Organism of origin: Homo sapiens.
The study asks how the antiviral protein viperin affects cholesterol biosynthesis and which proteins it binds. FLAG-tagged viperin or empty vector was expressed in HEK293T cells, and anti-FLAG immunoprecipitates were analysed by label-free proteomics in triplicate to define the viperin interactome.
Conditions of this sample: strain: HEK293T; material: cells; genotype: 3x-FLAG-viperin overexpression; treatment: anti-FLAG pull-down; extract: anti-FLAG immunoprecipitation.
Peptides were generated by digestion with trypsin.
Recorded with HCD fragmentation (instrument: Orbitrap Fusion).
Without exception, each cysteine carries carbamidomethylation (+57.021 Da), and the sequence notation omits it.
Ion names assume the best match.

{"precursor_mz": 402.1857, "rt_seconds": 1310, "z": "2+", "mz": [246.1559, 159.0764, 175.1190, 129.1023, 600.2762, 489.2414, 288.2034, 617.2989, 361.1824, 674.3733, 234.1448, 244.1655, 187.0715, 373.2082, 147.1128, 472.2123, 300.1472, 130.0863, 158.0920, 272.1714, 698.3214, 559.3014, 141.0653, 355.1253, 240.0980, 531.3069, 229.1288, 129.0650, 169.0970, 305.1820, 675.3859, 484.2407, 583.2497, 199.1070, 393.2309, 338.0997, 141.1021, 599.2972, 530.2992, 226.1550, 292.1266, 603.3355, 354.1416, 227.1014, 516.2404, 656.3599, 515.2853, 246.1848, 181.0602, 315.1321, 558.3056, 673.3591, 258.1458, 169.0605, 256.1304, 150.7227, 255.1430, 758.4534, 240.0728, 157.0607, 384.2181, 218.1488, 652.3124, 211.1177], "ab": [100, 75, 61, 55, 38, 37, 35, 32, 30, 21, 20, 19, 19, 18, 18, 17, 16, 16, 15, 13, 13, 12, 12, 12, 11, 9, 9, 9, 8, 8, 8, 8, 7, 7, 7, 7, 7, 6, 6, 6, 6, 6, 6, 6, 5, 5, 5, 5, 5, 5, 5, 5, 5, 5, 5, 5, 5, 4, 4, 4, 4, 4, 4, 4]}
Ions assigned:
y1	175.1190
y2	246.1559
y3	361.1824
y4	489.2414
y5	617.2989
b2	187.0715
b3	315.1321
y1-NH3	158.0920
y2-NH3	229.1288
y4-NH3	472.2123
y5-NH3	600.2762
y5-H2O^2	300.1472
b2-H2O	169.0605
a2	159.0764
Rank 1: DAQQDAR - probable, 95%
Modifications: none
Molecular formula: C30H50N12O14
Monoisotopic mass: 802.3569 Da
Mass error: -0.1 ppm
Bond coverage: 5 of 6
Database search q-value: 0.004
Source protein: Structural maintenance of chromosomes protein 3 (SMC3, Q9UQE7)
Order not fixed by the main ion series: D1-A2